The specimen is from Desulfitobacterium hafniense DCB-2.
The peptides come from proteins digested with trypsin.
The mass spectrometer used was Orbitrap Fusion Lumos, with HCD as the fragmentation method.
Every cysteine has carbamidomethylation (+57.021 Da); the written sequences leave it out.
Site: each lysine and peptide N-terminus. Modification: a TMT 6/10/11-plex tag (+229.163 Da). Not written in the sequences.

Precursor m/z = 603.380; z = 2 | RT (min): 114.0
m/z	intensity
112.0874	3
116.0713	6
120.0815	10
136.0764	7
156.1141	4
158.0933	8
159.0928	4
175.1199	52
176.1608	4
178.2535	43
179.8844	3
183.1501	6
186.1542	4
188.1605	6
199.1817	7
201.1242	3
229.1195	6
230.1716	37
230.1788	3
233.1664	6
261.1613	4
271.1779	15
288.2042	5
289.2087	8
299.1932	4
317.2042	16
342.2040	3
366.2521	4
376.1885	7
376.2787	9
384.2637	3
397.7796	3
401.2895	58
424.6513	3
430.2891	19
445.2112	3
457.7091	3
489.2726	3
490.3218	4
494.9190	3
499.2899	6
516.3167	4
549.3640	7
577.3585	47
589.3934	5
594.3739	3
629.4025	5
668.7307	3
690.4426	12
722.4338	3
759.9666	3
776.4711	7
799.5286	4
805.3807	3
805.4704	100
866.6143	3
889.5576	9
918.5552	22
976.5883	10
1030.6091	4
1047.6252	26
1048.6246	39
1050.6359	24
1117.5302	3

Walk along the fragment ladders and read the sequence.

The precursor ion at m/z 603.380 carries charge 2+, so its neutral mass is 1204.745 Da.

y series from the C-terminal end, starting value H2O + H+ (19.018):
y1 175.1199: +156.1021 = R
y2 288.2042: +113.0843 = L/I
y3 401.2895: +113.0853 = L/I
y4 516.3167: +115.0272 = D
y5 629.4025: +113.0858 = L/I
y6 776.4711: +147.0686 = F
y7 889.5576: +113.0865 = L/I
From the last y ion to the whole peptide (MH+): 316.20 = S with the terminal +229.16

For the b series, read from the N-terminus and start from a proton (1.007):
b1 317.2042: +316.1969 = S with the terminal +229.16
b2 430.2891: +113.0849 = L/I
b3 577.3585: +147.0694 = F
b4 690.4426: +113.0841 = L/I
b5 805.4704: +115.0278 = D
b6 918.5552: +113.0848 = L/I
The last b ion falls 269.19 short of MH+ minus water, which corresponds to a gap that could be L/I + R

The peptide assignment is SLFIDLIR, for which the calculated mass is 1204.738 Da. The masses do not tell L from I, so that choice is not read from the ladders.

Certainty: confident
Fragment annotation:
112.0874  immonium R-NH3
120.0815  immonium F
158.0933  y1-NH3
175.1199  y1
201.1242  internal-ID-CO
229.1195  internal-ID
230.1716  intact tag
233.1664  internal-LF-CO
261.1613  internal-LF
271.1779  y2-NH3
288.2042  y2
289.2087  a1
317.2042  b1
342.2040  internal-IDL
376.1885  internal-FID
384.2637  y3-NH3
401.2895  y3
430.2891  b2
489.2726  internal-LFID
499.2899  y4-NH3
516.3167  y4
549.3640  a3
577.3585  b3
594.3739  prec-H2O++
629.4025  y5
690.4426  b4
776.4711  y6
805.4704  b5
889.5576  y7
918.5552  b6